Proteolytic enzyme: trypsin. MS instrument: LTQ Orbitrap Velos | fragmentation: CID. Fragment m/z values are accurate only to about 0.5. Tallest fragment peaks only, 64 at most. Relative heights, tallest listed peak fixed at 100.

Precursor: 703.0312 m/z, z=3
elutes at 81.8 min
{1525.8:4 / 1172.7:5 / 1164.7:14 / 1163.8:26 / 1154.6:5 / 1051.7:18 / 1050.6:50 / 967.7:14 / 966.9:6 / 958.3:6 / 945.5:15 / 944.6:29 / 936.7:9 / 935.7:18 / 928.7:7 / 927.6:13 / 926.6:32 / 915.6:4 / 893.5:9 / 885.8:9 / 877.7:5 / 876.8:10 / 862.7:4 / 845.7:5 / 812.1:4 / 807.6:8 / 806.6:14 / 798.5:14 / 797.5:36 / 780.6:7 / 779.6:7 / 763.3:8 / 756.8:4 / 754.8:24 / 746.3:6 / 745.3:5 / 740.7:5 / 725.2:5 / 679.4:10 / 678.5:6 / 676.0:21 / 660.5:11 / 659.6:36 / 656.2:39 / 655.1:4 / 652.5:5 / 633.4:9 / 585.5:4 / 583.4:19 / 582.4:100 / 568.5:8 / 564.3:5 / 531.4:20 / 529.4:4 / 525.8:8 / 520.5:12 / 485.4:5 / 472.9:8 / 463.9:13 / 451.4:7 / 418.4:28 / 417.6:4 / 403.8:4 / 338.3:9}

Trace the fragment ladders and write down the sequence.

Neutral mass 2106.072 Da (precursor m/z 703.0312, 3+).

Series: y; read from: C-terminus; start: water plus a proton (19.018):
y2 338.3: +319.3 = perhaps R + Y (order unknown)
y3 485.4: +147.1 = F
y4 582.4: +97.0 = P
y6 797.5: +215.1 = perhaps N + T, or Q + S (order unknown)
y7 944.6: +147.1 = maybe F, or M(+15.99)
y9 1172.7: +228.1 = perhaps D + L/I, or E + V, or M + P, or N + N (order unknown)
Subtracting the last y ion from MH+: 934.4 = residues not identified by this step

Series: b; read from: N-terminus; start: a proton (1.007):
b1 418.4: +417.4 = L/I with the terminal +304.21
b2 531.4: +113.0 = L/I
b3 659.6: +128.2 = Q
b4 806.6: +147.0 = F
b5 935.7: +129.1 = E
b6 1050.6: +114.9 = D
b7 1163.8: +113.2 = L/I
b? 1525.8: +362.0 = residues not identified by this step

From these steps alone: (itraq8)-LLQFEDL<gap 147.1><gap 215.1>PF<gap 319.3>. L is written for L/I.

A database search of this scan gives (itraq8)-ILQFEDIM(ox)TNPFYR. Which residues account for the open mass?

M(ox) accounts for the 147.1 gap (calc. 147.035).
TN accounts for the 215.1 gap (calc. 215.091).
YR accounts for the 319.3 gap (calc. 319.164).
Its calculated mass is 2106.076 Da, and the precursor gives 2106.072.

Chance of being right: 99%
Annotated peaks:
m/z 582.4: y4
m/z 1050.6: b6
m/z 656.2: b8++
m/z 797.5: y6
m/z 659.6: b3
m/z 944.6: y7
m/z 418.4: b1
m/z 1163.8: b7
m/z 754.8: b10-H2O++
m/z 531.4: b2
m/z 583.4: y4 13C
m/z 1051.7: b6 13C
m/z 935.7: b5
m/z 945.5: y7 13C
m/z 798.5: y6 13C
m/z 806.6: b4
m/z 1164.7: b7 13C
m/z 463.9: y7-H2O++
m/z 520.5: y8-H2O++
m/z 660.5: b3 13C
m/z 679.4: y5-NH3
m/z 876.8: b12-H2O++
m/z 936.7: b5 13C
m/z 885.8: b12++
m/z 338.3: y2
m/z 807.6: b4 13C
m/z 472.9: y7++
m/z 678.5: y5-H2O
m/z 845.7: y13++
m/z 1172.7: y9
m/z 725.2: y11++
m/z 1154.6: y9-H2O
m/z 485.4: y3
m/z 529.4: y8++
m/z 812.1: b11++
m/z 1525.8: b10